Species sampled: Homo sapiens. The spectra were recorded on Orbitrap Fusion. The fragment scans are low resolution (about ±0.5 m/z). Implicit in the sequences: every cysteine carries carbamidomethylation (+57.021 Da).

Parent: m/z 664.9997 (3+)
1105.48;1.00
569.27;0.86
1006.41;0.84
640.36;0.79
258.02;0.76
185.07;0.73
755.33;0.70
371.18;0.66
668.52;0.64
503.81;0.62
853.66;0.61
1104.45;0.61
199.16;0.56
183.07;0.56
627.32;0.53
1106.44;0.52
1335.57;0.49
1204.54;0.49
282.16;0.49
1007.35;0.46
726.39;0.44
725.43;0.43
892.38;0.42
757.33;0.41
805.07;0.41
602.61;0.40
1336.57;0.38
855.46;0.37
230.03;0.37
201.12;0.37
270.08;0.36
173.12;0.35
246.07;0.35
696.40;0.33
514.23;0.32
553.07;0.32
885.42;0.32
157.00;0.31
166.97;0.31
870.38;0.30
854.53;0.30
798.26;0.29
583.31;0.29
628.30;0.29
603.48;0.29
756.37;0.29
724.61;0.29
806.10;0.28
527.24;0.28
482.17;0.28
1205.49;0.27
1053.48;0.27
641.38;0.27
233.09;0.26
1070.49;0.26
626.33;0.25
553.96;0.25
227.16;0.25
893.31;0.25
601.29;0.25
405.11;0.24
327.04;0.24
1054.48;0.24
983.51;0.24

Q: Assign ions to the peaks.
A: y10 (1105.48), y5 (569.27), y9 (1006.41), y6 (640.36), y1 (185.07), y7 (755.33), y12^2+ (668.52), y9^2+ (503.81), y15^2+ (853.66), b2-18 (183.07), y17^3+ (627.32), y10 isotope (1106.44), y12 (1335.57), y11 (1204.54), y2 (282.16), y9 isotope (1007.35), y8 (892.38), y14^2+ (805.07), y11^2+ (602.61), y12 isotope (1336.57), b2 (201.12), b3-18 (270.08), a2 (173.12), y10^2+ (553.07), b8-18 (870.38), y13^2+ (724.61), b5-18 (527.24), y4 (482.17), y11 isotope (1205.49), y6 isotope (641.38), y8 isotope (893.31)

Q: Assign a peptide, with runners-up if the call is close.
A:
  LSSPCIMVVNHDASSIPR(+10), probability 0.99